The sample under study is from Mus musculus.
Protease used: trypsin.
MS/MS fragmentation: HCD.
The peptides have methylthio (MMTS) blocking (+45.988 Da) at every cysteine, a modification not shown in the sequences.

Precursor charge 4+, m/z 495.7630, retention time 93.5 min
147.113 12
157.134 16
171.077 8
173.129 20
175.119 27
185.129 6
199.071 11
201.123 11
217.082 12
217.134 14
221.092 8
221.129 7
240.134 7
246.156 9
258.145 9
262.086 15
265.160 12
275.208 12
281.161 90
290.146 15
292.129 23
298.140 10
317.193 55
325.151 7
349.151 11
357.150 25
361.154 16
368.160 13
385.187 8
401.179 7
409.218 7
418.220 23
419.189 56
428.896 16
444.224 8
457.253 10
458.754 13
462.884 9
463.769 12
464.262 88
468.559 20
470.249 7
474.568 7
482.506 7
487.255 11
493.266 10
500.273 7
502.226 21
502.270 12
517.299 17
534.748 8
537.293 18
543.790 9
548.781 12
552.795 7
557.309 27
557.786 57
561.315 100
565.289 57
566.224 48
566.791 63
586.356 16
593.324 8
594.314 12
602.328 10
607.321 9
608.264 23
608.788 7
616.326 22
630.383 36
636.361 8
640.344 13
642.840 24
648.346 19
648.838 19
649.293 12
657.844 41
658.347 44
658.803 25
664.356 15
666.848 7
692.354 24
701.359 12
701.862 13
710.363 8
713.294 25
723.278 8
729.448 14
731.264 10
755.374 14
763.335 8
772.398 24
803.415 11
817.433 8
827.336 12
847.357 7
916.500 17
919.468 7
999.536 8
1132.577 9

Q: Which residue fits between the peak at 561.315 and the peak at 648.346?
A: Observed 87.031, residue mass 87.032, matched to serine (S).

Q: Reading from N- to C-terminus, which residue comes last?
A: Arginine, written R.

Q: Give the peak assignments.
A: y1 +R at 175.119, y2 +A at 246.156, y3 +A at 317.193, y4 +F at 464.262, y5 +P at 561.315, y5 2+ at 281.161, y6 +S at 648.346, y12 2+ at 657.844, b2 +ES at 217.082, b7 at 803.415, b8 +L at 916.500, b8 2+ at 458.754, b9 2+ +S at 502.270, b10 +E at 1132.577, b10 2+ at 566.791, b11 2+ +V at 616.326, b12 2+ +T at 666.848, b13 2+ +S at 710.363, y12-H2O 2+ at 648.838, b2-H2O at 199.071, b3-H2O at 298.140, b9-H2O 2+ at 493.266, b10-H2O 2+ at 557.786, b11-H2O 2+ at 607.321, b13-H2O 2+ at 701.359, internal-LS-CO at 173.129, internal-LS at 201.123, y12 2+ isotope at 658.347, b13-H2O 2+ isotope at 701.862

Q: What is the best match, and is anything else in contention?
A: ESVPRPHLSEVTSPFAAR
Confidence: secure
Another precursor seems to contribute: KEWLTNFM[Oxidation]EDR (3+, m/z 495.57): b2 at 258.145, y2 at 290.146, y3 at 419.189, b3 at 444.224, b4 at 557.309, y4 at 566.224, y5 at 713.294, b6 at 772.398, y6 at 827.336, b7 at 919.468